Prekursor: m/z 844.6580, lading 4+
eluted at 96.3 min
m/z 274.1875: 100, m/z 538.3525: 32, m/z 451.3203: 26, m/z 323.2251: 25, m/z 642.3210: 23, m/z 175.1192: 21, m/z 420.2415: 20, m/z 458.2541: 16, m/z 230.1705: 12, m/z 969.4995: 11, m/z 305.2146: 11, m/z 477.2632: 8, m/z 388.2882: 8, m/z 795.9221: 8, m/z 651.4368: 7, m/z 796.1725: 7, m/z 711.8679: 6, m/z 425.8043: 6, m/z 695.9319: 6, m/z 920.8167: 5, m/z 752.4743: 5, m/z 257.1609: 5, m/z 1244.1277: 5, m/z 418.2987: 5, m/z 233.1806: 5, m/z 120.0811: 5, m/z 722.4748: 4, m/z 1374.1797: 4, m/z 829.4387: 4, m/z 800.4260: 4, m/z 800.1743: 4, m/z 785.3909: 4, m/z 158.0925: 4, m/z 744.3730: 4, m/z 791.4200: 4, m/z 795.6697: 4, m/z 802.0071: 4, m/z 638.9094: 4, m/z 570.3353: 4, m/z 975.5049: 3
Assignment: [+304.2071]-DGPPSALGS[+79.9663]RESLATLS[+79.9663]ELDLGAERDVR
Probability: 20%
Runners-up: [+304.2071]-DGPPSALGSRES[+79.9663]LATLS[+79.9663]ELDLGAERDVR 20%; [+304.2071]-DGPPSALGS[+79.9663]RES[+79.9663]LATLSELDLGAERDVR 20%; [+304.2071]-DGPPSALGS[+79.9663]RESLAT[+79.9663]LSELDLGAERDVR 10%
Ions assigned under the best match:
175.1192 y1
274.1875 y2
458.2541 y8^2
642.3210 y17^3
420.2415 b1
477.2632 b2
829.4387 b6
158.0925 y1-NH3
257.1609 y2-NH3
785.3909 y7-NH3
305.2146 tag ion

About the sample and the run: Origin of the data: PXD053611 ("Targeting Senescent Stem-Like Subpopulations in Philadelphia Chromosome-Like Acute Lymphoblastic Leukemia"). Source species: Mus musculus. Experimental condition: run type: fraction series; material: leukemia cells from xenograft; health: CRLF2-rearranged Ph-like B-cell acute lymphoblastic leukemia; treatment: ruxolitinib in vivo; extract: TiO2 phosphopeptide enrichment; mixed channels: ruxolitinib 0, 3, 7, 28, 56 days in two xenograft models; fraction: 10. Proteolysis was carried out with trypsin. The mass spectrometer used was Q Exactive HF, with HCD as the fragmentation method.